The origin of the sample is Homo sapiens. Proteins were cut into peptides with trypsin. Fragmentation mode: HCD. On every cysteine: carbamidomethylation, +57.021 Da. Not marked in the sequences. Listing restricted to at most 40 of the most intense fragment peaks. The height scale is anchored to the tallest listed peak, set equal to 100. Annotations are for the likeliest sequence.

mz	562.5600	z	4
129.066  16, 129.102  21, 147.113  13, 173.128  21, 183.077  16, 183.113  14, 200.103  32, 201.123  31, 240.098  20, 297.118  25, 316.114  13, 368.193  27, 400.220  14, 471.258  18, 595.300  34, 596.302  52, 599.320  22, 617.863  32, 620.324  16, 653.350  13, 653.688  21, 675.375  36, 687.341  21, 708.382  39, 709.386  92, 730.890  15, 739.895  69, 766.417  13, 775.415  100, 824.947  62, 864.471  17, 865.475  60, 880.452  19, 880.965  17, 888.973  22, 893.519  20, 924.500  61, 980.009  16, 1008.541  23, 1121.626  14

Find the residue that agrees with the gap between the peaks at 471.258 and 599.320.
Spacing 128.062 -> glutamine (Q), residue mass 128.059.

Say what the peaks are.
y_1-H2O = 129.10, y_1 = 147.11, a_2 = 173.13, b_2-H2O = 183.11, internal AQ = 200.10, b_2 = 201.12, internal AED = 316.11, b_4 = 400.22, b_5 = 471.26, b_6 = 599.32, y_10^2 = 617.86, y_11^2 = 675.38, y_12-H2O^2 = 730.89, y_12^2 = 739.90, y_13-H2O^2 = 766.42, y_13^2 = 775.42, y_14^2 = 824.95, b_9-H2O = 880.45, y_15^2 = 888.97, y_7 = 893.52, y_16^2 = 924.50, y_17-NH3^2 = 980.01, y_8 = 1008.54, y_9 = 1121.63

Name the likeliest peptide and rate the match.
LSAQAQVAEDILDKYRN[Deamidated]AIK
Conf.: probable